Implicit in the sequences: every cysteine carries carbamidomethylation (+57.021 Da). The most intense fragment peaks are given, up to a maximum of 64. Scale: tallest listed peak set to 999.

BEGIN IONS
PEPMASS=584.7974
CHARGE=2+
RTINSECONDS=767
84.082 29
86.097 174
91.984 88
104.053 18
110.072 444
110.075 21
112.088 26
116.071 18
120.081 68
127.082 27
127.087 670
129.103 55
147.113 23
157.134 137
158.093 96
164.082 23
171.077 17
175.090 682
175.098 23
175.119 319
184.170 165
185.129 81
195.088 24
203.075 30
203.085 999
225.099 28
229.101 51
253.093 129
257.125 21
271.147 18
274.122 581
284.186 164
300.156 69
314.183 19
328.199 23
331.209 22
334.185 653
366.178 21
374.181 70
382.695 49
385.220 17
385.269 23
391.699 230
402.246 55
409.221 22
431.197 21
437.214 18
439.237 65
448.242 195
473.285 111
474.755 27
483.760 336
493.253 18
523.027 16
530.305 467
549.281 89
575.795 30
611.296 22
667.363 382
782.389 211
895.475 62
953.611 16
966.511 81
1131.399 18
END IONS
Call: AMALDHGAAGVR (0.99)
Elemental formula: C48H81N17O15S | Monoisotopic mass: 1167.5819 Da | Precursor mass error: -1.4 ppm | Matched intensity: 80% | Bond coverage: 10 of 11 | Observed mass: 1167.580 Da | Stretches of unproven order: G10-V11
Peak annotations: 175.12 -> y_1; 331.21 -> y_3; 402.25 -> y_4; 473.29 -> y_5; 530.31 -> y_6; 667.36 -> y_7; 334.19 -> y_7²⁺; 782.39 -> y_8; 391.70 -> y_8²⁺; 895.48 -> y_9; 448.24 -> y_9²⁺; 966.51 -> y_10; 483.76 -> y_10²⁺; 549.28 -> y_11²⁺; 203.09 -> b_2; 274.12 -> b_3; 158.09 -> y_1-NH3; 314.18 -> y_3-NH3; 385.22 -> y_4-NH3; 382.70 -> y_8-H2O²⁺; 439.24 -> y_9-H2O²⁺; 474.76 -> y_10-H2O²⁺; 175.09 -> a_2; 575.80 -> prec-H2O²⁺; 157.13 -> int. AL-CO; 185.13 -> int. AL; 195.09 -> int. HG; 225.10 -> int. DH-CO; 253.09 -> int. DH; 257.13 -> int. GAAG; 300.16 -> int. ALD; 366.18 -> int. LDH; 431.20 -> int. MALD; 437.21 -> int. ALDH; 86.10 -> immonium L/I; 104.05 -> immonium M; 110.07 -> immonium H; 112.09 -> immonium R-NH3

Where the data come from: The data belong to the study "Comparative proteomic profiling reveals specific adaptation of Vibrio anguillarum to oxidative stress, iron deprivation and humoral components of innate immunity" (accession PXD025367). This sample is of Vibrio anguillarum origin. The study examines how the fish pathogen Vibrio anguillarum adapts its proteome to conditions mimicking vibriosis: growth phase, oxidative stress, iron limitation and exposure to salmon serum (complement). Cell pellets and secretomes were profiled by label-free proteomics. Proteins were proteolysed with trypsin. Data were collected with HCD fragmentation on Q Exactive.